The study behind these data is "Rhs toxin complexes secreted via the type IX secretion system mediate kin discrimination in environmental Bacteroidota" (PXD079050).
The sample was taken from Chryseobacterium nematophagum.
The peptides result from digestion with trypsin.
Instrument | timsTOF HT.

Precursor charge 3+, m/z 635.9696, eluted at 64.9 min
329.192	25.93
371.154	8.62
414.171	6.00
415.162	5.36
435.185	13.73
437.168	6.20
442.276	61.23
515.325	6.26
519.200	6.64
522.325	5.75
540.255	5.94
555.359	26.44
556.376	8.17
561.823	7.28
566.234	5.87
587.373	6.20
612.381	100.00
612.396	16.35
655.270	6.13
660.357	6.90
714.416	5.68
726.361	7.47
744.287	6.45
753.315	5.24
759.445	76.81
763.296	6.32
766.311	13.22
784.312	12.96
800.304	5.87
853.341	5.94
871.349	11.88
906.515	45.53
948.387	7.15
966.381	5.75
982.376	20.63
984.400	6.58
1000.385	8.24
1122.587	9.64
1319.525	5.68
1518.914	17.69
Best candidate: GYFSEAESEFFGLIGPR (near certain)
Chemical formula: C89H124N20O27 | Observed mass: 1904.887 Da
What each peak is:
y(6): 612.381
y(7): 759.445
y(4): 442.276
y(8): 906.515
y(5): 555.359
y(3): 329.192
b(9)-H2O: 982.376
internal FSEA: 435.185
b(7): 784.312
b(8): 871.349
y(10): 1122.587
b(9): 1000.385
y(13)^2+: 726.361
b(6): 655.270
b(8)-H2O: 853.341